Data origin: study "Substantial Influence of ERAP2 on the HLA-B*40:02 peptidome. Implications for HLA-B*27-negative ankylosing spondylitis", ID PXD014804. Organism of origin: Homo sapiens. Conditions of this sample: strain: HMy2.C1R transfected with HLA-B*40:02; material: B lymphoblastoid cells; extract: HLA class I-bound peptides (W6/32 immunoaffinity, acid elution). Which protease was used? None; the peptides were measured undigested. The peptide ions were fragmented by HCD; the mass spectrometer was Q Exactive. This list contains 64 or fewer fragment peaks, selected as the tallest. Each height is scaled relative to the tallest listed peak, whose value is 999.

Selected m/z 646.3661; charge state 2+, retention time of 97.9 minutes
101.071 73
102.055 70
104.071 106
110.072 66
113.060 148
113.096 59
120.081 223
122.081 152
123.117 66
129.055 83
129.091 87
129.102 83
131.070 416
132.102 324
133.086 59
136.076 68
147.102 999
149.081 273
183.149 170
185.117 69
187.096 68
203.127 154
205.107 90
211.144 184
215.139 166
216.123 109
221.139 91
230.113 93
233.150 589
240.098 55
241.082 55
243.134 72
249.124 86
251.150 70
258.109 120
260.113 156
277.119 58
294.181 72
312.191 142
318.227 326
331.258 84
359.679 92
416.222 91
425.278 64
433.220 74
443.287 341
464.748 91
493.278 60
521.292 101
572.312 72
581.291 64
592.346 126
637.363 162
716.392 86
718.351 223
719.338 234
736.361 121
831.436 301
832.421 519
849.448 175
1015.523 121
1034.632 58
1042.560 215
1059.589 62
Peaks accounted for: 132.102 y1 +L; 233.150 y2 +T; 443.287 y4 +PI; 1034.632 y9; 258.109 b2 +QE; 736.361 b6; 849.448 b7 +I; 1059.589 b9 +PI; 215.139 y2-18; 425.278 y4-18; 240.098 b2-18; 241.082 b2-17; 581.291 b5-18; 718.351 b6-18; 719.338 b6-17; 359.679 b6-18^2; 831.436 b7-18; 832.421 b7-17; 416.222 b7-18^2; 464.748 b8-18^2; 1042.560 b9-17; 521.292 b9-18^2; 572.312 b10-17^2; 101.071 a1; 230.113 a2; 637.363 prec-18^2; 183.149 int. IP-28; 211.144 int. IP; 243.134 int. EI; 251.150 int. IH; 294.181 int. PIT-18; 312.191 int. PIT; 493.278 int. EIHI; 102.055 E immonium; 110.072 H immonium
Sequence: QEVEIHIPITL, probability 0.99
Modified residues: none; Formula: C59H98N14O18; Theoretical neutral mass: 1290.7184 Da; Mass error: -0.5 ppm; Explained intensity: 54%; Bond coverage: 5 of 10; Protein: Nuclear pore membrane glycoprotein 210 (NUP210, Q8TEM1); Residues: 446-456; Observed mass: 1290.718 Da